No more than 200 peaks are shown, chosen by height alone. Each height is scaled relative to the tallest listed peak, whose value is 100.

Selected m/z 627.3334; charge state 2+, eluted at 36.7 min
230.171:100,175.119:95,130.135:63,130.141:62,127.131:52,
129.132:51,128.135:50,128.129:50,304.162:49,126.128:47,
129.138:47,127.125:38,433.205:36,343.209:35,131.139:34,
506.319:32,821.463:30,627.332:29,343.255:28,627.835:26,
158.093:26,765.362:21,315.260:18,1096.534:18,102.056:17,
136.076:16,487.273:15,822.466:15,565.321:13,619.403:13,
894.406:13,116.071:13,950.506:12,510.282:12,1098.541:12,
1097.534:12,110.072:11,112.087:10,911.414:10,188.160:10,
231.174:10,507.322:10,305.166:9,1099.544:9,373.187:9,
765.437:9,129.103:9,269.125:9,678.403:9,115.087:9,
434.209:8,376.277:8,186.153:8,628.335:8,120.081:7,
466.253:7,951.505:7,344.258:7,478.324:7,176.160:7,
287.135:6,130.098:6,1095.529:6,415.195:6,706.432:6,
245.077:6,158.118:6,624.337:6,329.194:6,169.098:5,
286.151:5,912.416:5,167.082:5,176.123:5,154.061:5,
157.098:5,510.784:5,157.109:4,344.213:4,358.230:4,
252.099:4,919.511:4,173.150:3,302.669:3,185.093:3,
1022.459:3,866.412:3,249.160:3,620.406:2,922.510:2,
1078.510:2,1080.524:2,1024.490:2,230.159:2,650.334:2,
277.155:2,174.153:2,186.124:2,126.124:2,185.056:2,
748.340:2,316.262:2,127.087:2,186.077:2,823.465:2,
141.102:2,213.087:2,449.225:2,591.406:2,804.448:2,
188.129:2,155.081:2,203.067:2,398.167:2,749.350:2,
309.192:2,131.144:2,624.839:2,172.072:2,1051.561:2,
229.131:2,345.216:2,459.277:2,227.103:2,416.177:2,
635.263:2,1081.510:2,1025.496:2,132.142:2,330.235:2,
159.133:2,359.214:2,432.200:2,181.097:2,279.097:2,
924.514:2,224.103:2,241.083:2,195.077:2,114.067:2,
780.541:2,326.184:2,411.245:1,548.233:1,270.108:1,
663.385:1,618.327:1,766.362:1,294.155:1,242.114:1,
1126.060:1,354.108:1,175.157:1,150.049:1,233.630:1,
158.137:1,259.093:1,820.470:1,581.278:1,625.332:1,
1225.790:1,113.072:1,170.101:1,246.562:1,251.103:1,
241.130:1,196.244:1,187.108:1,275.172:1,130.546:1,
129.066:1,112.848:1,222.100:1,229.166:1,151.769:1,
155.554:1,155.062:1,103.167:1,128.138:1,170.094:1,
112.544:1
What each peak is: intact tag = 230.171, y1 = 175.119, reporter ion = 130.135, reporter ion = 130.141, reporter ion = 127.131, reporter ion = 129.132, reporter ion = 128.135, reporter ion = 128.129, y2 = 304.162, reporter ion = 126.128, reporter ion = 129.138, reporter ion = 127.125, y3 = 433.205, reporter ion = 131.139, b2 = 506.319, b5 = 821.463, prec^2+ = 627.332, b1 = 343.255, prec^2+ isotope = 627.835, y1-NH3 = 158.093, a1 = 315.260, imm(E) = 102.056, imm(Y) = 136.076, b5 isotope = 822.466, b3 = 619.403, b6 = 950.506, imm(R-NH3) = 112.087, y7 = 911.414, intact tag isotope = 231.174, b2 isotope = 507.322, y2 isotope = 305.166, y3 isotope = 434.209, prec^2+ 2nd isotope = 628.335, b6 isotope = 951.505, b1 isotope = 344.258, a2 = 478.324, y2-NH3 = 287.135, y3-H2O = 415.195, b4 = 706.432, int. DE = 245.077, y2-H2O = 286.151, y7 isotope = 912.416, y1 isotope = 176.123, y1-H2O = 157.109, int. YL-CO = 249.160, b3 isotope = 620.406, a6 = 922.510, int. YL = 277.155, reporter ion = 126.124, int. SD-H2O = 185.056, a1 isotope = 316.262, b5 2nd isotope = 823.465, a3 = 591.406, int. SD = 203.067, reporter ion = 131.144, y3-NH3 = 416.177, y5 = 635.263, reporter ion isotope = 132.142, int. EE-H2O = 241.083, y4 = 548.233, prec-H2O^2+ = 618.327, int. EE = 259.093, reporter ion = 128.138
Possible sequences:
* (tmt)-LYLSDEER (confidence 99%)
Modifications: a TMT 6/10/11-plex tag on the N-terminus
Monoisotopic mass: 1252.6502 Da
Precursor mass error: +1.6 ppm
Intensity explained: 71%
Source protein: Pleckstrin homology domain-containing family M member 1 (Plekhm1, Q7TSI1)
Protein positions: 581-588
Residues the ladder does not order: none

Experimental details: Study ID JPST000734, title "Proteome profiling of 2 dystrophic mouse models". The sample under study is from Mus musculus. Sample details: strain: C57BL/6 background; material: tibialis anterior muscle; health: mixed: healthy and Duchenne muscular dystrophy models; time: 80 weeks of age; multiplexed genotypes: wild type, mdx, mdx52 (3 mice each); fraction: IEF fraction 27. The digest was prepared with trypsin. Instrument used: Q Exactive. Fragmentation used: HCD.